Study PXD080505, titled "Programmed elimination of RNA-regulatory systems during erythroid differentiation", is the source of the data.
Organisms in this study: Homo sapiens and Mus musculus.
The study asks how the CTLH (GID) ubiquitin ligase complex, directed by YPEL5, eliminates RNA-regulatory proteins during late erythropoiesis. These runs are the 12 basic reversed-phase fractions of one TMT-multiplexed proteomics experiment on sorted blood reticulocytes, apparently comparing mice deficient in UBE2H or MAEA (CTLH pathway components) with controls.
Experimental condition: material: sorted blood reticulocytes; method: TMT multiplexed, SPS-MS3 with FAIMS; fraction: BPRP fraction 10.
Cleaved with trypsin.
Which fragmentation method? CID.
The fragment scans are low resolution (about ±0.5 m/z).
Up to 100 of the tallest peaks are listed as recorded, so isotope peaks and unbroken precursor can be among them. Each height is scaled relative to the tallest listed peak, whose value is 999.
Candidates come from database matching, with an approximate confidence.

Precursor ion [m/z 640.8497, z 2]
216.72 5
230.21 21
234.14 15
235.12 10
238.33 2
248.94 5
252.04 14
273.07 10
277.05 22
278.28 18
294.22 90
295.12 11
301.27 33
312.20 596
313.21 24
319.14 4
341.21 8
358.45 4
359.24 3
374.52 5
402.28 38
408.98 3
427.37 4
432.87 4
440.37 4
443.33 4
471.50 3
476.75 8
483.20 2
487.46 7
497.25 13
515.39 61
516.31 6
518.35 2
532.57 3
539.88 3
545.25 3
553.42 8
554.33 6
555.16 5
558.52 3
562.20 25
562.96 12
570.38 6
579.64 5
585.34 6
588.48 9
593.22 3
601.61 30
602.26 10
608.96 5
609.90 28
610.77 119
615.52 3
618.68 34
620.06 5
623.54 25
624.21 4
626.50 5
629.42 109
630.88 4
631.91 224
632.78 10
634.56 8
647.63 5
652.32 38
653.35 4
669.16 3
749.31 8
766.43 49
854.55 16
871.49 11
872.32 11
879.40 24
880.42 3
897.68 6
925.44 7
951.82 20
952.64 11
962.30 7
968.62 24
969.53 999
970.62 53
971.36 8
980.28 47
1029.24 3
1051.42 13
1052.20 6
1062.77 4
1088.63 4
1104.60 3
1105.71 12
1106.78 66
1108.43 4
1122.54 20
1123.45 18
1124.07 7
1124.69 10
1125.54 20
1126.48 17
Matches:
* [+229.1629]-ATINPQDHR: 0.99
Modified residues: a TMT 6/10/11-plex tag on the N-terminus | Precursor error: +1.0 ppm | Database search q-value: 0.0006 | Residues the ladder does not order: P5-D7
Matched peaks: 294.22 y(2)-H2O | 301.27 b(1) | 312.20 y(2) | 402.28 b(2) | 515.39 b(3) | 516.31 b(3) 13C | 629.42 b(4) | 631.91 precursor-H2O²⁺ | 652.32 y(5) | 653.35 y(5) 13C | 766.43 y(6) | 879.40 y(7) | 880.42 y(7) 13C | 969.53 b(7) | 970.62 b(7) 13C | 1106.78 b(8)